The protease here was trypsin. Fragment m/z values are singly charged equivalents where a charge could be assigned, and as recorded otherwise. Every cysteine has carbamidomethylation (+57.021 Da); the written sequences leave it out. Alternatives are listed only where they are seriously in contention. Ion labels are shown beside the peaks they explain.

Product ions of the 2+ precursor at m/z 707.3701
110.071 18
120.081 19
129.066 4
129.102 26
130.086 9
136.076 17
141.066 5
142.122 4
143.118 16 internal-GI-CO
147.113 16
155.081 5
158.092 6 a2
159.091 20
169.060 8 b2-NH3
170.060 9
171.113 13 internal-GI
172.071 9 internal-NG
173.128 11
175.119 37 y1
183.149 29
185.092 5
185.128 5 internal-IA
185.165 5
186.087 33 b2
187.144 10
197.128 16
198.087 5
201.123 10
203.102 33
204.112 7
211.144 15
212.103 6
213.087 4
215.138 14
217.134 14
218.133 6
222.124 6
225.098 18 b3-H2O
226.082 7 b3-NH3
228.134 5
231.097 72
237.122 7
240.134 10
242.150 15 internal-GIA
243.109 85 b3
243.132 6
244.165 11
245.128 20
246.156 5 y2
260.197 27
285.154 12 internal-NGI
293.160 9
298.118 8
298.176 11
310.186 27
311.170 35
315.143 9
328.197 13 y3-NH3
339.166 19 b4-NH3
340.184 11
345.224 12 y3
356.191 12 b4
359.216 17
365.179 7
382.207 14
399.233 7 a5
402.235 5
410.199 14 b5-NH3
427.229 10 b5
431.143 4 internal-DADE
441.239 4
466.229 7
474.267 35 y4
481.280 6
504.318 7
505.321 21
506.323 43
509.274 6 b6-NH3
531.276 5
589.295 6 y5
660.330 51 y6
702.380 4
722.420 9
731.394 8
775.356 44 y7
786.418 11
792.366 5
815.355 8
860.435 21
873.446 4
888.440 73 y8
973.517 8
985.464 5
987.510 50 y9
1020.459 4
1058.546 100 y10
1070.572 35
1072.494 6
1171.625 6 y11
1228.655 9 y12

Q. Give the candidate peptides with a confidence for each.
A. ANGIAVIDADEVAR (0.98)

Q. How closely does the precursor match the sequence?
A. Theory gives m/z 707.3703; the error is then -0.2 ppm.

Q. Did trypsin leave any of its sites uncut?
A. No.

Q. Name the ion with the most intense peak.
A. That peak, m/z 1058.546, is y10: the last 10 residues (AVIDADEVAR), charge 1+.